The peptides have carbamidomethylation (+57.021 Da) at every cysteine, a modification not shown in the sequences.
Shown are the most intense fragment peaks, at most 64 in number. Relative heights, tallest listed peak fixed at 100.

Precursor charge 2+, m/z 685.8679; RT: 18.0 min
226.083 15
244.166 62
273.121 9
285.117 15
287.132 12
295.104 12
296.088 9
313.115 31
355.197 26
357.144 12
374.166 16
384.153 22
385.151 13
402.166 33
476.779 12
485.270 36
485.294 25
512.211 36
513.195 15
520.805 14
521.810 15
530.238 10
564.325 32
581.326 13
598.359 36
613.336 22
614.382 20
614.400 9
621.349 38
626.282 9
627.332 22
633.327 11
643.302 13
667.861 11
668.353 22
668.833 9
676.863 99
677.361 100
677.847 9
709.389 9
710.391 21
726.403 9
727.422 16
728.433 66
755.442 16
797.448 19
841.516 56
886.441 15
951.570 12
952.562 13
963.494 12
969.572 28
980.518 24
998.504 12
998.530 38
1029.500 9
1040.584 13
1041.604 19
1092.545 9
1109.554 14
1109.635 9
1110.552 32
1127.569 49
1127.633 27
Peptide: ENSAQINKLEPK
Probability correct: 0.99
Runners-up: none found
Modified residues: none
Formula: C58H99N17O21
Precursor error: +0.8 ppm
Cleavages seen: 9 of 11
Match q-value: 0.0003
Observed mass: 1369.721 Da
Assignments: 226.083 b2-18, 244.166 y2, 273.121 internal NSA, 313.115 b3-18, 355.197 y3-18, 374.166 a4, 384.153 b4-18, 402.166 b4, 476.779 y8-17^2, 485.270 internal NKLE, 485.294 y8^2, 512.211 b5-18, 513.195 b5-17, 520.805 y9^2, 564.325 y10^2, 614.382 y5, 621.349 y11^2, 626.282 b6-17, 643.302 b6, 676.863 parent-18^2, 677.361 parent-17^2, 728.433 y6, 841.516 y7, 951.570 y8-18, 952.562 y8-17, 969.572 y8, 980.518 b9-18, 998.530 b9, 1109.554 b10-18, 1109.635 y10-18, 1110.552 b10-17, 1127.569 b10, 1127.633 y10

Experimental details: The sample is from Adineta vaga. Sample details: material: whole animal soluble protein extract. Cleaved with trypsin. What were the spectra measured on? timsTOF Pro.